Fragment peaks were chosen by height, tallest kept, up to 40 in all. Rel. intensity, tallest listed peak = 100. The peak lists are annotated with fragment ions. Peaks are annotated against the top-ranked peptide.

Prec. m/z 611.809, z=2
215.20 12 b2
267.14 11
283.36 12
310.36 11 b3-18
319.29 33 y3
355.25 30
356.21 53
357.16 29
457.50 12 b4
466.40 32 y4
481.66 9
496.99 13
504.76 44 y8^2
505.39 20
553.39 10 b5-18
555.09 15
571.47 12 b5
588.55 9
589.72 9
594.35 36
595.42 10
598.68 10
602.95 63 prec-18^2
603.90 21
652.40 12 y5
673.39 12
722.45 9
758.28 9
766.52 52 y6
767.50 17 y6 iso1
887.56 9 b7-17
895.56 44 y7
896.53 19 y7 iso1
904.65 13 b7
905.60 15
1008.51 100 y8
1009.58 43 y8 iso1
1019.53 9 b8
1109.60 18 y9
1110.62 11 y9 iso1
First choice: ITIENWFN[+0.9840]GK (confidence 98%)
Matched intensity: 63%; Backbone bonds with an ion: 8 of 9; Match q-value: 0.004; Measured neutral mass: 1221.603 Da

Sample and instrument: Organisms in this study: Bathymodiolus thermophilus and Bathymodiolus azoricus. Conditions of this sample: material: gill tissue. Digest: trypsin. Low-resolution MS/MS; allow 0.5 m/z on fragment masses.